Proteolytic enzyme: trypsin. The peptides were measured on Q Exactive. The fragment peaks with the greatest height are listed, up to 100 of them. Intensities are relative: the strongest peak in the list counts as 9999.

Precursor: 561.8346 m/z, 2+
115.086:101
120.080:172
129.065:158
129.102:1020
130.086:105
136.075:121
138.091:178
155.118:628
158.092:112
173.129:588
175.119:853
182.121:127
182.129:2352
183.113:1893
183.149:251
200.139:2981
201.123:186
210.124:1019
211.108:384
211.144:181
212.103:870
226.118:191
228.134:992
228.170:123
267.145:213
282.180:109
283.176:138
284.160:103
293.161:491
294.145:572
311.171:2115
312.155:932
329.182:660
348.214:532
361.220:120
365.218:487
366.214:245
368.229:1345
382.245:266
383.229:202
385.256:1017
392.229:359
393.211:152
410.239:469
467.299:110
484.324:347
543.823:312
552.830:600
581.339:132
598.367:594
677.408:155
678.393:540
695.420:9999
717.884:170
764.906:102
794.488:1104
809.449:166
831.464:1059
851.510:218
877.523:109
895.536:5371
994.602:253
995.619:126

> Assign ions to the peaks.
y1	175.119
y3	385.256
y4	484.324
y5	598.367
y6	695.420
y6²⁺	348.214
y7	794.488
y8	895.536
y9	994.602
b2	228.134
b3	329.182
y1-NH3	158.092
y3-NH3	368.229
y4-NH3	467.299
y5-NH3	581.339
y6-NH3	678.393
y8-H2O	877.523
b2-H2O	210.124
b2-NH3	211.108
b3-H2O	311.171
b3-NH3	312.155
b4-H2O	410.239
a2	200.139
parent-H2O²⁺	552.830
internal-VT-CO	173.129
internal-VT-H2O	183.113
internal-PI-CO	183.149
internal-VT	201.123
internal-PI	211.144
internal-PN	212.103

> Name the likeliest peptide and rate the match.
QVTVPNVPIR
P(correct): 0.99
Other possibilities: none